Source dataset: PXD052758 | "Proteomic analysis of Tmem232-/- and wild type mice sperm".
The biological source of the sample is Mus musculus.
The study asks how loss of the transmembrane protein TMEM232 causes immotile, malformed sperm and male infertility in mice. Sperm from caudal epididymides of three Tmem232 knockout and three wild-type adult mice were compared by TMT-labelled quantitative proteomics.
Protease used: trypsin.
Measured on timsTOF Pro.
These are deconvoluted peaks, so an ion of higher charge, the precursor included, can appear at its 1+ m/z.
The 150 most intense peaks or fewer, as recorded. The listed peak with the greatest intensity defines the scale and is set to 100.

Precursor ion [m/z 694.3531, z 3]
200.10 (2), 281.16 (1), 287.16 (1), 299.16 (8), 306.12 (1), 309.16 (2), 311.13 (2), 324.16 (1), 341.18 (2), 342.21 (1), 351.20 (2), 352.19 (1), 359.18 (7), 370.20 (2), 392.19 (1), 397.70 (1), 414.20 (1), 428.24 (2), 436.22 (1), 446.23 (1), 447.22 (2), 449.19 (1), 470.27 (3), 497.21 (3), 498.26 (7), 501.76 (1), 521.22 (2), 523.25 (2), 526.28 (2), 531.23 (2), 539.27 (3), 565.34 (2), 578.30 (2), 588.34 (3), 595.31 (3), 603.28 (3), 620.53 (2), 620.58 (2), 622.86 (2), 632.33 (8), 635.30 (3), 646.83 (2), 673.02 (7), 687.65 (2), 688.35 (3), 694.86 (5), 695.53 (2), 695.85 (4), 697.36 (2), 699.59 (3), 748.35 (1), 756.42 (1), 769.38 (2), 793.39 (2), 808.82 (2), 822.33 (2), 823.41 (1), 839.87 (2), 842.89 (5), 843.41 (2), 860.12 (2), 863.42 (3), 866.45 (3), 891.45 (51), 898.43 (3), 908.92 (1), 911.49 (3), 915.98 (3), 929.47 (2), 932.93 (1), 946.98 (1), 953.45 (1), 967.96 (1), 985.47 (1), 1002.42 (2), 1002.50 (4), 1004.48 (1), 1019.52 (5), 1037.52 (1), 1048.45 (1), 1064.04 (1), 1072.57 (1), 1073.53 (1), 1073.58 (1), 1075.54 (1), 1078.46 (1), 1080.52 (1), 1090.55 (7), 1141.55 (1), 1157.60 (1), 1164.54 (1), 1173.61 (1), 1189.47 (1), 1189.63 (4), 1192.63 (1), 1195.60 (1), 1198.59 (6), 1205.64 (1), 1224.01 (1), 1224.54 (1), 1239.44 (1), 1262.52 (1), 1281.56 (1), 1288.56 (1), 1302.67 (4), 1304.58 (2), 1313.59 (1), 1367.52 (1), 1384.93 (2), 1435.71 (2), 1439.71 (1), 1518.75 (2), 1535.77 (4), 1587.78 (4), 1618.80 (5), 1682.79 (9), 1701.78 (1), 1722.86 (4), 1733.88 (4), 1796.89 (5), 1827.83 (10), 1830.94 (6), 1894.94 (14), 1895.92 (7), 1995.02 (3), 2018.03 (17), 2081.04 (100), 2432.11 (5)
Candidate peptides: {"SVVLM[Oxidation]SHLGRPDGIPM[Oxidation]PDK": "strong"}
Molecular formula: C89H149N25O28S2
Monoisotopic mass: 2080.0445 Da
Error: -3.4 ppm
Bond coverage: 10 of 18
Organism: Mus musculus
Precursor neutral mass: 2080.037 Da
Fragment assignments:
341.18,y3-H2O
603.28,y5
673.02,precursor-CH4SO+++
688.35,precursor-H2O+++
898.43,y16++
967.96,b18++
985.47,y9
1141.55,y10
1198.59,y11
1518.75,y14-NH3
1535.77,y14
1618.80,y15-CH4SO
1682.79,y15
1722.86,b16
1830.94,y17-CH4SO
1894.94,y17
2081.04,precursor